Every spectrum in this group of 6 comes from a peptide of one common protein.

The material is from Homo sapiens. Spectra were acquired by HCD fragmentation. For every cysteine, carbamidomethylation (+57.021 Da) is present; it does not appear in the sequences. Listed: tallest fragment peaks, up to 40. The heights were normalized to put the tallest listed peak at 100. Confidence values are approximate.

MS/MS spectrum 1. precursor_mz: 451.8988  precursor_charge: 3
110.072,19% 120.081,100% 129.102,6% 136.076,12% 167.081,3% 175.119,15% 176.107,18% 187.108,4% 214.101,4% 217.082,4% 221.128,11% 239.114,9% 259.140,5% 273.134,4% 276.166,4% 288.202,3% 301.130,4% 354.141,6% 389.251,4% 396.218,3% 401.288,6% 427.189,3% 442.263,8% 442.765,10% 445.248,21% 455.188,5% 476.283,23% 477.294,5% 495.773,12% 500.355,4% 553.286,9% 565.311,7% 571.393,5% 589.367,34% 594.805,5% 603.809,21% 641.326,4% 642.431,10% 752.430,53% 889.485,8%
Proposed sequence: FTDTHYLSLTR [0.99]
Annotation: 175.119 = y1 | 276.166 = y2 | 389.251 = y3 | 476.283 = y4 | 589.367 = y5 | 752.430 = y6 | 889.485 = y7 | 445.248 = y7++ | 495.773 = y8++ | 553.286 = y9++ | 603.809 = y10++ | 259.140 = y2-NH3 | 594.805 = y10-H2O++ | 221.128 = a2 | 217.082 = int TD | 239.114 = int TH | 273.134 = int HY-CO | 301.130 = int HY | 354.141 = int DTH | 455.188 = int TDTH | 110.072 = H immonium | 120.081 = F immonium | 136.076 = Y immonium

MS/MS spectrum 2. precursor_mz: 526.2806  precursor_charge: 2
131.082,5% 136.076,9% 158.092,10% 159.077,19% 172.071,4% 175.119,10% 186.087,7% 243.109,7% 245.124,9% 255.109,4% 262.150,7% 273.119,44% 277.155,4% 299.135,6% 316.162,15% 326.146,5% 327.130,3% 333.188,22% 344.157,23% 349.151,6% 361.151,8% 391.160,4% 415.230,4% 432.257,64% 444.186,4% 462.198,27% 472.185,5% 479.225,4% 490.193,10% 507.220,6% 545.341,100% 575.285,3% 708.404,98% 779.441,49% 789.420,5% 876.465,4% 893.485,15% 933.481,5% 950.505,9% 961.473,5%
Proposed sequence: TGNAYIVASR [0.99]
Annotation: 175.119 = y1 | 262.150 = y2 | 333.188 = y3 | 432.257 = y4 | 545.341 = y5 | 708.404 = y6 | 779.441 = y7 | 893.485 = y8 | 950.505 = y9 | 159.077 = b2 | 273.119 = b3 | 344.157 = b4 | 507.220 = b5 | 158.092 = y1-NH3 | 316.162 = y3-NH3 | 415.230 = y4-NH3 | 876.465 = y8-NH3 | 933.481 = y9-NH3 | 255.109 = b3-H2O | 326.146 = b4-H2O | 327.130 = b4-NH3 | 490.193 = b5-NH3 | 131.082 = a2 | 245.124 = a3 | 479.225 = a5 | 172.071 = int GN | 186.087 = int NA | 243.109 = int GNA | 277.155 = int YI | 349.151 = int NAY | 136.076 = Y immonium

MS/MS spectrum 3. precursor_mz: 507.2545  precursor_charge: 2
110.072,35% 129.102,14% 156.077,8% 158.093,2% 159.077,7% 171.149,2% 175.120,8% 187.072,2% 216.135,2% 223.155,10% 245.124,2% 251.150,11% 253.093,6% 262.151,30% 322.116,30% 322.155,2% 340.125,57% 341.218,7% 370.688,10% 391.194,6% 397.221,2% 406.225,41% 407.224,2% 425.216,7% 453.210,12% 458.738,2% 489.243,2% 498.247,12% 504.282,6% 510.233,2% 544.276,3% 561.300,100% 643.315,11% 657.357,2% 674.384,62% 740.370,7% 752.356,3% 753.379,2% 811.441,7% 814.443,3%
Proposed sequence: SDHLGLESR [0.99]
Annotation: 175.120 = y1 | 262.151 = y2 | 391.194 = y3 | 504.282 = y4 | 561.300 = y5 | 674.384 = y6 | 811.441 = y7 | 406.225 = y7++ | 340.125 = b3 | 453.210 = b4 | 510.233 = b5 | 752.356 = b7 | 158.093 = y1-NH3 | 245.124 = y2-NH3 | 544.276 = y5-NH3 | 657.357 = y6-NH3 | 397.221 = y7-H2O++ | 322.116 = b3-H2O | 425.216 = a4 | 498.247 = parent-H2O++ | 223.155 = int HL-CO | 251.150 = int HL | 253.093 = int DH | 110.072 = H immonium

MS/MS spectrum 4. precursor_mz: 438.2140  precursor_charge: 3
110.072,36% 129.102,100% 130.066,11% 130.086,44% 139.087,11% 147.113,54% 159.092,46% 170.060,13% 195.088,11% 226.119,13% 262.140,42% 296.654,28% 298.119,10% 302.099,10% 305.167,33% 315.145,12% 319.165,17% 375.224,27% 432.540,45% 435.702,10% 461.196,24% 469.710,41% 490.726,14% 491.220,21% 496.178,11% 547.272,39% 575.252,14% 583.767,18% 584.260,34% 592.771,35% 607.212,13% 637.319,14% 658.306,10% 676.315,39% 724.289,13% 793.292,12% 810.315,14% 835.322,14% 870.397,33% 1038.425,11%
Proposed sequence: KWQGHEGDIDK [0.99]
Annotation: 147.113 = y1 | 262.140 = y2 | 375.224 = y3 | 547.272 = y5 | 676.315 = y6 | 870.397 = y8 | 435.702 = y8++ | 592.771 = y10++ | 637.319 = b5 | 319.165 = b5++ | 469.710 = b8++ | 583.767 = b10++ | 129.102 = y1-H2O | 130.086 = y1-NH3 | 658.306 = y6-H2O | 490.726 = y9-H2O++ | 491.220 = y9-NH3++ | 584.260 = y10-NH3++ | 461.196 = b8-NH3++ | 575.252 = b10-NH3++ | 432.540 = parent-NH3+++ | 195.088 = int GH | 302.099 = int EGD | 315.145 = int WQ | 110.072 = H immonium | 159.092 = W immonium

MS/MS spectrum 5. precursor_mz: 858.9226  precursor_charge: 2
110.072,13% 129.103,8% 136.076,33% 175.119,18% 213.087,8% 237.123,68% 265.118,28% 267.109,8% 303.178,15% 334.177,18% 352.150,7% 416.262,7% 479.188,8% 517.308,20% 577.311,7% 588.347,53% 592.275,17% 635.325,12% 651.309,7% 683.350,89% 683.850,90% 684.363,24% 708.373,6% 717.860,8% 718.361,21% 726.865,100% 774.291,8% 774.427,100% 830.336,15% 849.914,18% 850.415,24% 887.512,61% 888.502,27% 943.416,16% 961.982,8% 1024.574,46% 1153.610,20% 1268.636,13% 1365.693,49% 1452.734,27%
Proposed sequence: TYSPDEHLWATLQR [0.99]
Annotation: 175.119 = y1 | 303.178 = y2 | 416.262 = y3 | 517.308 = y4 | 588.347 = y5 | 774.427 = y6 | 887.512 = y7 | 1024.574 = y8 | 1153.610 = y9 | 577.311 = y9++ | 1268.636 = y10 | 1365.693 = y11 | 683.350 = y11++ | 1452.734 = y12 | 726.865 = y12++ | 265.118 = b2 | 352.150 = b3 | 830.336 = b7 | 943.416 = b8 | 717.860 = y12-H2O++ | 237.123 = a2 | 849.914 = parent-H2O++ | 850.415 = parent-NH3++ | 213.087 = int PD | 267.109 = int EH | 479.188 = int PDEH | 592.275 = int PDEHL | 110.072 = H immonium | 136.076 = Y immonium | 683.850 = y11++ M+1

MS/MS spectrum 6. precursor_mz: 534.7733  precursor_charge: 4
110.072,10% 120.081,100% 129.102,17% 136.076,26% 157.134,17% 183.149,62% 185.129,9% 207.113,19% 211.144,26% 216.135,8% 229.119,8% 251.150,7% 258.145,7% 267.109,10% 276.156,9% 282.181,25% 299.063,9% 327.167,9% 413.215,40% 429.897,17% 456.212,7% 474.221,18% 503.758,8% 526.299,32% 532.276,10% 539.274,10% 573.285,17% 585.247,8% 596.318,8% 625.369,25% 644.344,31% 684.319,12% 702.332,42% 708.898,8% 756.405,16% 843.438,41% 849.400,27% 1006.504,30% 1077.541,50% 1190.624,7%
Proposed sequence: SKEEVEFPIAYSMVIHEK [0.99]
Annotation: 276.156 = y2 | 413.215 = y3 | 207.113 = y3++ | 526.299 = y4 | 625.369 = y5 | 756.405 = y6 | 843.438 = y7 | 1006.504 = y8 | 503.758 = y8++ | 1077.541 = y9 | 539.274 = y9++ | 1190.624 = y10 | 644.344 = y11++ | 429.897 = y11+++ | 216.135 = b2 | 474.221 = b4 | 573.285 = b5 | 702.332 = b6 | 849.400 = b7 | 129.102 = y1-H2O | 258.145 = y2-H2O | 327.167 = b3-H2O | 456.212 = b4-H2O | 684.319 = b6-H2O | 157.134 = int IA-CO | 183.149 = int PI-CO | 185.129 = int IA | 211.144 = int PI | 229.119 = int EV | 251.150 = int IH | 267.109 = int HE | 282.181 = int PIA | 532.276 = int PIAYS | 110.072 = H immonium | 120.081 = F immonium | 136.076 = Y immonium

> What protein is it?
Beta-1,3-galactosyl-O-glycosyl-glycoprotein beta-1,6-N-acetylglucosaminyltransferase 3 (GCNT3, O95395).

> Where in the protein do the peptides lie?
SDHLGLESR (37-45), FTDTHYLSLTR (98-108), SKEEVEFPIAYSMVIHEK (125-142), TGNAYIVASR (294-303), TYSPDEHLWATLQR (325-338), KWQGHEGDIDK (365-375).

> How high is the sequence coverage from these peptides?
The sequence coverage is 73 of 438 residues, equal to 17%.